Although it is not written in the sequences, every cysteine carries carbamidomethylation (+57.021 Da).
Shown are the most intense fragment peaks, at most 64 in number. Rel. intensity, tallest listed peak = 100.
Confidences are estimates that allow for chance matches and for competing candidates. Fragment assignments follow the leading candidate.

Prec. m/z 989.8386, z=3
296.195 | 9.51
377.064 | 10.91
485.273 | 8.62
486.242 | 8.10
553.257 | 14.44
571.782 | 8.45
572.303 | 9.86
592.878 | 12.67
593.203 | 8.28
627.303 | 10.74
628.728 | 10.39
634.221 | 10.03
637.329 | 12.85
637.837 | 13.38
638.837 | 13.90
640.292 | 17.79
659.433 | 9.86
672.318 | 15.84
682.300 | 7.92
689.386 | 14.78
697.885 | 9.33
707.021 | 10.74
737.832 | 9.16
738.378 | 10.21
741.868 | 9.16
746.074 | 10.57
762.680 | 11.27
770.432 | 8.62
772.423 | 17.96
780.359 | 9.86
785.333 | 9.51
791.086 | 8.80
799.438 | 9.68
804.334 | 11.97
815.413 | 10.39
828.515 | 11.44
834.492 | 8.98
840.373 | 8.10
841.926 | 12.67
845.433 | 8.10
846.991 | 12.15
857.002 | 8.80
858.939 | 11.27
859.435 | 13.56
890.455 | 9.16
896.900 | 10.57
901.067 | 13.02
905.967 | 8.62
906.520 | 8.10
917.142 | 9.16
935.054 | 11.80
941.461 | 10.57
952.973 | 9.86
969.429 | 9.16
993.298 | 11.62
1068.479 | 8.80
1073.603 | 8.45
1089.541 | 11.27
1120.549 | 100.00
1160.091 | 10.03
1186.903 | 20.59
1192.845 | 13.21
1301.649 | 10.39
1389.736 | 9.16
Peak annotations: {"y(4)": 553.257, "y(5) +E": 682.300, "y(9)": 1120.549, "b(5)": 485.273, "b(6) +S": 572.303, "b(8) +SI": 772.423, "b(9) +S": 859.435, "y(17)-H2O++": 952.973, "y(20)-H2O++": 1089.541, "y(26)-H2O++": 1389.736}
Likeliest peptide: GNSLLSSISVSDLSSSLSLPLEVEYQDK, 90%
Backbone bonds with an ion: 7 of 27 | Neutral mass: 2966.494 Da | Order taken from the database: G1-L5, S7-I8, V10-L19, P20-V23, Y25-K28

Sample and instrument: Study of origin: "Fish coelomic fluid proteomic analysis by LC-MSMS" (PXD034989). Whole fluids stacked on NuPAGE gel and in-gel trypsin digested; HPLC fractions digested in solution. nanoLC on Aurora C18 column with 120 min (fluids) or 40 min (fractions) gradient, timsTOF Pro PASEF DDA. Enzyme: trypsin. The data come from timsTOF Pro.